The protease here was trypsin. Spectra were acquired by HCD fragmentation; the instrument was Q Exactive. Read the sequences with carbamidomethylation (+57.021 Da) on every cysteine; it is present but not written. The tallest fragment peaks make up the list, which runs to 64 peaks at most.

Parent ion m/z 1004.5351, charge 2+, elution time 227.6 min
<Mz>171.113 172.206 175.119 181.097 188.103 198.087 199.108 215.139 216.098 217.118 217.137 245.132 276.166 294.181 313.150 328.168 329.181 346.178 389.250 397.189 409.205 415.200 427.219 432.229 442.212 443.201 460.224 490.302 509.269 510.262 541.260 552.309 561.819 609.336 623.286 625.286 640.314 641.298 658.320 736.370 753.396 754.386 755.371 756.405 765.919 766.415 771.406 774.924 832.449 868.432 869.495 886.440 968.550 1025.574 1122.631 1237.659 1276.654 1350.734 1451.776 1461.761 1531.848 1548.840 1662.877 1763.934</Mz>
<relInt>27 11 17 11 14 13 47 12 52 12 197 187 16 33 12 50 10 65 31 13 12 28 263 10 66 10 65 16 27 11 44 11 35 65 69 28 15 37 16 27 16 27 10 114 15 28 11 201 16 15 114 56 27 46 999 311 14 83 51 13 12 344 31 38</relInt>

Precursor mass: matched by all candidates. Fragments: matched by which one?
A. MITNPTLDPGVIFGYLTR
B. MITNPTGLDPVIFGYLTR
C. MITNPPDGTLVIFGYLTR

Which one? A, MITNPTLDPGVIFGYLTR. Totals of matched b and y ions: 24 for A, 18 for B and 16 for C.

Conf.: 99%
Matched peaks: 171.113 [int PT-CO], 175.119 [y1], 181.097 [int PT-H2O], 188.103 [int TN-CO], 198.087 [int TN-H2O], 199.108 [int PT], 215.139 [int IT], 216.098 [int TN], 217.137 [a2], 245.132 [b2], 276.166 [y2], 313.150 [int TNP], 328.168 [b3-H2O], 329.181 [int ITN], 346.178 [b3], 389.250 [y3], 427.219 [int PTLD], 432.229 [a4], 442.212 [b4-H2O], 443.201 [b4-NH3], 460.224 [b4], 552.309 [y4], 561.819 [y10++], 609.336 [y5], 640.314 [b6-H2O], 641.298 [b6-NH3], 658.320 [b6], 753.396 [b7-H2O], 754.386 [b7-NH3], 756.405 [y6], 765.919 [y14-H2O++], 766.415 [y14-NH3++], 771.406 [b7], 774.924 [y14++], 868.432 [b8-H2O], 869.495 [y7], 886.440 [b8], 968.550 [y8], 1025.574 [y9], 1122.631 [y10], 1237.659 [y11], 1350.734 [y12], 1451.776 [y13], 1548.840 [y14], 1662.877 [y15], 1763.934 [y16]